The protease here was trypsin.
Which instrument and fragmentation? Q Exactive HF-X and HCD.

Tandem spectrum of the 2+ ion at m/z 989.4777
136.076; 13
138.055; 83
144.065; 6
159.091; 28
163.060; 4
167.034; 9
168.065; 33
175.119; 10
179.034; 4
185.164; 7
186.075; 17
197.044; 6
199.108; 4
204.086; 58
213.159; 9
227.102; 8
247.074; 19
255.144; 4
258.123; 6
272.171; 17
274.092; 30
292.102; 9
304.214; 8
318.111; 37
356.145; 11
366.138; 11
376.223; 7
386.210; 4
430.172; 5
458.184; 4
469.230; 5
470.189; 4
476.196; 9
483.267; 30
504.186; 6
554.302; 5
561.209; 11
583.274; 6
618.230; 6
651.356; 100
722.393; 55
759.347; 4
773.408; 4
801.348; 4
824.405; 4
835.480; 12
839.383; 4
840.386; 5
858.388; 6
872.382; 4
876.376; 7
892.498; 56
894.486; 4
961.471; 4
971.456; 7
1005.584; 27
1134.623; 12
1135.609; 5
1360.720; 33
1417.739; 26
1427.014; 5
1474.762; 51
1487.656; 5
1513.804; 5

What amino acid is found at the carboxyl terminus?
R = arginine.

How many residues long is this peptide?
19 residues in total.

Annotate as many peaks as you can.
159.091: imm W | 175.119: y1 | 199.108: int PE-28 | 227.102: int PE | 247.074: b2 | 255.144: y2-17 | 258.123: int AW | 272.171: y2 | 318.111: b3 | 356.145: int PEE | 386.210: y3 | 430.172: int DAWG | 469.230: int PEEL | 476.196: a4 | 483.267: y4 | 504.186: b4 | 554.302: y5 | 561.209: b5 | 618.230: b6 | 651.356: y6 | 722.393: y7 | 835.480: y8 | 892.498: y9 | 1005.584: y10 | 1134.623: y11 | 1360.720: y13 | 1417.739: y14 | 1474.762: y15

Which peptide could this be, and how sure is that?
MDAWGGPEELGLAPAPNPR, secure

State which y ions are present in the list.
y1, y2, y3, y4, y5, y6, y7, y8, y9, y10, y11, y13, y14 and y15.

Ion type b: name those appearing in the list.
b2, b3, b4, b5 and b6.

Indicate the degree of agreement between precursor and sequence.
Using the theoretical m/z of 989.4780, one obtains an error of -0.3 ppm.